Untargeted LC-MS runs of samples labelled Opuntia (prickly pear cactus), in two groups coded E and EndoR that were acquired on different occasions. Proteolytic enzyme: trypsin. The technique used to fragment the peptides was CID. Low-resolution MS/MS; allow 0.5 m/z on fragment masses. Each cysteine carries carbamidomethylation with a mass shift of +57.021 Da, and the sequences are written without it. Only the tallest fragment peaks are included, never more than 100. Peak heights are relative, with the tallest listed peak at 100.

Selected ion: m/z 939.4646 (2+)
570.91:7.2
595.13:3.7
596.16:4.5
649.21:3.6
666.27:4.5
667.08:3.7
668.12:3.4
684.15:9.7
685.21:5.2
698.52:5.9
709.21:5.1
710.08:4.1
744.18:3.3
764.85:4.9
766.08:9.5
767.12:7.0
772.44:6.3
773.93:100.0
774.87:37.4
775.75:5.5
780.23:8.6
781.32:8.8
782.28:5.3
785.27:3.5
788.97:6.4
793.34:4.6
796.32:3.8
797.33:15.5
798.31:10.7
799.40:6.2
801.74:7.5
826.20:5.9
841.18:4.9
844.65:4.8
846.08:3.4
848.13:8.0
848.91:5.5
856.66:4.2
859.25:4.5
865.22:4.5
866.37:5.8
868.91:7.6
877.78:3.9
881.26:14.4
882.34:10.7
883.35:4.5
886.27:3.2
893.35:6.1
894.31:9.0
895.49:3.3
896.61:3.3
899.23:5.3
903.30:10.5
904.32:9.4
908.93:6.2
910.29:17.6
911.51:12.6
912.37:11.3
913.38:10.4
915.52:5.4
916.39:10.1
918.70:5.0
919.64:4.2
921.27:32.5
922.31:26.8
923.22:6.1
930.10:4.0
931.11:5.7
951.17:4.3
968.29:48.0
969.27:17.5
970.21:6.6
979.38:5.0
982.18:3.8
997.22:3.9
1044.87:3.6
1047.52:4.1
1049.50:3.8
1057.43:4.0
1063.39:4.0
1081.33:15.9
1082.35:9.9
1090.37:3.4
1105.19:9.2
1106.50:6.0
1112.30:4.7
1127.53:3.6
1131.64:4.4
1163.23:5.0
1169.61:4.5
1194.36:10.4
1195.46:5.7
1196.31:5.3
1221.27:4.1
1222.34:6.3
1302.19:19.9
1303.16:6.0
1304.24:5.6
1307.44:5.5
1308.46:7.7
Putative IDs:
1) INDEVLLLSDGNGDFTR (0.99)
Modifications: none
Elemental formula: C80H128N22O30
Monoisotopic mass: 1876.9167 Da
Precursor mass error: -1.1 ppm
Matched intensity: 26%
Residues whose order the peaks leave open: I1-V5, G13-R17
Fragment matches:
y5+	595.13
b6-H2O+	666.27
b6+	684.15
b6+ M+1	685.21
y6+	709.21
y7+	766.08
b7-NH3+	780.23
b7+	797.33
y8+	881.26
b8-NH3+	893.35
b8+	910.29
y9-NH3+	951.17
y9+	968.29
y9+ M+1	969.27
b9-H2O+	979.38
y10+	1081.33
y10+ M+1	1082.35
y11+	1194.36
y11+ M+1	1195.46
y12+	1307.44